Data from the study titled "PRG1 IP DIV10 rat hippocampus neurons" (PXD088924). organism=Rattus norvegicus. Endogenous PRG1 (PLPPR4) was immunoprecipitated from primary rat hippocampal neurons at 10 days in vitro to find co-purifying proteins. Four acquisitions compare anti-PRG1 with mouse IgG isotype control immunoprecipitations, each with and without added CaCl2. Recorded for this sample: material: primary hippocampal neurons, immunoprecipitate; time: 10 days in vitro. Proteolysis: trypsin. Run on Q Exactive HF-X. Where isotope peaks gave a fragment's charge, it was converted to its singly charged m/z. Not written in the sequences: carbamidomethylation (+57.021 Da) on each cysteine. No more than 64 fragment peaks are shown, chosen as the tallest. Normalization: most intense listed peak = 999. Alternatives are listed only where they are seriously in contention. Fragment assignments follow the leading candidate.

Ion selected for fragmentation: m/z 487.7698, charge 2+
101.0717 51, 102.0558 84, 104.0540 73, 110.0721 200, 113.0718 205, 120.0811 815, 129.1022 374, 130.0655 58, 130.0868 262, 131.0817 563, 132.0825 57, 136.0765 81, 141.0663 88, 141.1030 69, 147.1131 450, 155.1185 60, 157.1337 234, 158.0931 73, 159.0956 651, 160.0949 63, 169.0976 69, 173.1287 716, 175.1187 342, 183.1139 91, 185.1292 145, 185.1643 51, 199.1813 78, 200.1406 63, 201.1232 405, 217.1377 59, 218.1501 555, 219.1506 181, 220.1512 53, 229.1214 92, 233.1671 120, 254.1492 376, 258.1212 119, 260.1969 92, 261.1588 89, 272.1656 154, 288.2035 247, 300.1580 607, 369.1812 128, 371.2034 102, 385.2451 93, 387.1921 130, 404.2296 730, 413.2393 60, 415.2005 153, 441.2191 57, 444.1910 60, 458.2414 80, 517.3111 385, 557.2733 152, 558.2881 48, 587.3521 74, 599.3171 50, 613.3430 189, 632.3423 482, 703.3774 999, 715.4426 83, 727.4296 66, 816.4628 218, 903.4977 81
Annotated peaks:
ion	m/z
y1	147.1131
y2	218.1501
y3	404.2296
y4	517.3111
y5	632.3423
y6	703.3774
y7	816.4628
y8	903.4977
y1-H2O	129.1022
y1-NH3	130.0868
y2-H2O	200.1406
y2-NH3	201.1232
b2-H2O	141.0663
b3-H2O	254.1492
a2	131.0817
internal LA-CO	157.1337
internal LA	185.1292
internal LAD	300.1580
internal LADI	413.2393
internal DIW	415.2005
Putative peptide: ASLADIWAK
Reliability: confident, 99%
Chemical formula: C45H71N11O13; Monoisotopic mass: 973.5233 Da; Precursor error: +1.8 ppm; Explained intensity: 53%; Bonds covered: 8 of 8; Protein match: 7-dehydrocholesterol reductase (Dhcr7, Q9Z2Z8); Residues: 76-84; Precursor neutral mass: 973.525 Da